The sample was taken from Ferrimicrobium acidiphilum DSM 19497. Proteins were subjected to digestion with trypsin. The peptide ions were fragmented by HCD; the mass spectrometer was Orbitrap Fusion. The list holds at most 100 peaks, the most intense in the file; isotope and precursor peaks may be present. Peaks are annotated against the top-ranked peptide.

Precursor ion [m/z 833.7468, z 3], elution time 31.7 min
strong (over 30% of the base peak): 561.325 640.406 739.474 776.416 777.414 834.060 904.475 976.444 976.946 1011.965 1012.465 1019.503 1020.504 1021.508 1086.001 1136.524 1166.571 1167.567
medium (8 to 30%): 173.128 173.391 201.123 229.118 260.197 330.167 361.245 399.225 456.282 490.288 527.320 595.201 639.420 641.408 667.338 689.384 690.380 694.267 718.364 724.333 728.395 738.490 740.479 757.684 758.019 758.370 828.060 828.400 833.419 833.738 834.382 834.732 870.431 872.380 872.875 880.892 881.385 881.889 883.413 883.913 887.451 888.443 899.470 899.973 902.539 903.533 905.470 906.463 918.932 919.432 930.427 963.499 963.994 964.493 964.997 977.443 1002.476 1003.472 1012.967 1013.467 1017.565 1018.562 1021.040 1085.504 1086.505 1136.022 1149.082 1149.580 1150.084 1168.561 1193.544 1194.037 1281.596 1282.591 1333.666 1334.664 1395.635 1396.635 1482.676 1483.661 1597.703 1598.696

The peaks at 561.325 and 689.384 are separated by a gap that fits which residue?
The difference is 128.059, which corresponds to glutamine (Q), residue mass 128.059.

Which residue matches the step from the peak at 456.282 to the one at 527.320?
The gap amounts to 71.038; the matching residue is alanine (A) at residue mass 71.037.

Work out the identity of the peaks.
y2 at 260.20, y3 at 361.25, y4 at 490.29, y5 at 561.33, y6 at 689.38, y7 at 776.42, y8 at 904.48, y9 at 1019.50, y10 at 1166.57, y11 at 1281.60, y12 at 1395.64, y13 at 1482.68, y14 at 1597.70, y15²⁺ at 880.89, y16²⁺ at 930.43, b4 at 456.28, b5 at 527.32, b6 at 640.41, b7 at 739.47, b8 at 902.54, b9 at 1017.57, b12 at 1333.67, b12²⁺ at 667.34, y8-NH3 at 887.45, y9-NH3 at 1002.48, y15-NH3²⁺ at 872.38, internal-N[Deamidated]VAI at 399.23, b6 M+1 at 641.41, b7 M+1 at 740.48, y7 M+1 at 777.41, y15-NH3²⁺ M+1 at 872.88, y9-NH3 M+1 at 1003.47, b9 M+1 at 1018.56, y9 M+1 at 1020.50, y9 M+2 at 1021.51, y10 M+1 at 1167.57, y10 M+2 at 1168.56, y11 M+1 at 1282.59, b12 M+1 at 1334.66, y12 M+1 at 1396.64, y14 M+1 at 1598.70

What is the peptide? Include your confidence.
IKN[Deamidated]VAIVYDSNDFDQSQAETLK (95%)

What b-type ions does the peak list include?
b4, b5, b6, b7, b8, b9 and b12.

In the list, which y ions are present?
y2, y3, y4, y5, y6, y7, y8, y9, y10, y11, y12, y13, y14, y15 and y16.

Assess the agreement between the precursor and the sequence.
With a calculated m/z of 833.7465, the error comes to +0.4 ppm.